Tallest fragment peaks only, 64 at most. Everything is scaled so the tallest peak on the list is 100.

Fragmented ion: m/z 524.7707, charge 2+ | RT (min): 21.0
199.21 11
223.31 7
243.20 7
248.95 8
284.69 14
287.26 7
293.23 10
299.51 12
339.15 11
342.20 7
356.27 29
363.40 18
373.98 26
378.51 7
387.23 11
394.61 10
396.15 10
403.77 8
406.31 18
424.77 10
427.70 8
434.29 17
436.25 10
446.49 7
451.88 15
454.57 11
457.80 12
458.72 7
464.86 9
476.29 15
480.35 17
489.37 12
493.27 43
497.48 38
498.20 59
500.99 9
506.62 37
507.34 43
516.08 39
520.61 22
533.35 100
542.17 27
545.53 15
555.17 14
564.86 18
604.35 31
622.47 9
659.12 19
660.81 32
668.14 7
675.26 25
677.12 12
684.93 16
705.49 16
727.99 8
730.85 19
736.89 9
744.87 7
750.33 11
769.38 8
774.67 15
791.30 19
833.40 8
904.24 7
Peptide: ELMAAGLSEK - 99%
PTMs: none; Calculated monoisotopic mass: 1047.5270 Da; Share of listed intensity explained: 28%; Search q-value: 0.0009
Peak labels:
m/z 243.20: b2
m/z 356.27: b3-H2O
m/z 403.77: y8²⁺
m/z 476.29: y4
m/z 498.20: b5-H2O
m/z 516.08: precursor-H2O²⁺
m/z 533.35: y5
m/z 604.35: y6
m/z 675.26: y7

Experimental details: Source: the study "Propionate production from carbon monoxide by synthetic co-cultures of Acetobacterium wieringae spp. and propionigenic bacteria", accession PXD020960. Species listed for the study: Acetobacterium wieringae and Anaerotignum neopropionicum DSM 3847. The digesting enzyme was trypsin. Fragmentation by CID; spectra measured on LTQ Orbitrap. Expect fragment mass errors of up to 0.5 m/z.